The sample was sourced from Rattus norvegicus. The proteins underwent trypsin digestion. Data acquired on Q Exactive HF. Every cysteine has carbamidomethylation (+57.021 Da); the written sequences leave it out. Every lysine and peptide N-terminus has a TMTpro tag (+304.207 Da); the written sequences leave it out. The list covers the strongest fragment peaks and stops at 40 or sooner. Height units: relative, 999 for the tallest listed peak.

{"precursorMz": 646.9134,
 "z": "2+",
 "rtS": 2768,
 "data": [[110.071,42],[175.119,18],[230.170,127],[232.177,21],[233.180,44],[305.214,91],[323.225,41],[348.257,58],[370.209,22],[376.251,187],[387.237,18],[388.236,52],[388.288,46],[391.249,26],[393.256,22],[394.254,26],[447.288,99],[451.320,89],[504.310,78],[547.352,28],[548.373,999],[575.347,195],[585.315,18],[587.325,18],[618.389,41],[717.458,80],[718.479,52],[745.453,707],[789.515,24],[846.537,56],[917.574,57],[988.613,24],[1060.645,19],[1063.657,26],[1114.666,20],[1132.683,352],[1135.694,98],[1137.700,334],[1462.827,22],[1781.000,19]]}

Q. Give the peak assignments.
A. [(451.32, "y(1) +K"), (548.37, "y(2) +P"), (718.48, "y(4) +AV"), (789.52, "y(5) +A"), (846.54, "y(6) +G"), (917.57, "y(7) +A"), (376.25, "b(1) +A"), (447.29, "b(2) +A"), (504.31, "b(3) +G"), (575.35, "b(4) +A"), (745.45, "b(6) +AV"), (348.26, "a(1)"), (547.35, "a(4)"), (717.46, "a(6)"), (305.21, "intact tag")]

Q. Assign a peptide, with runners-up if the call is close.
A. {"AAGAAVPK": "strong, 90%"}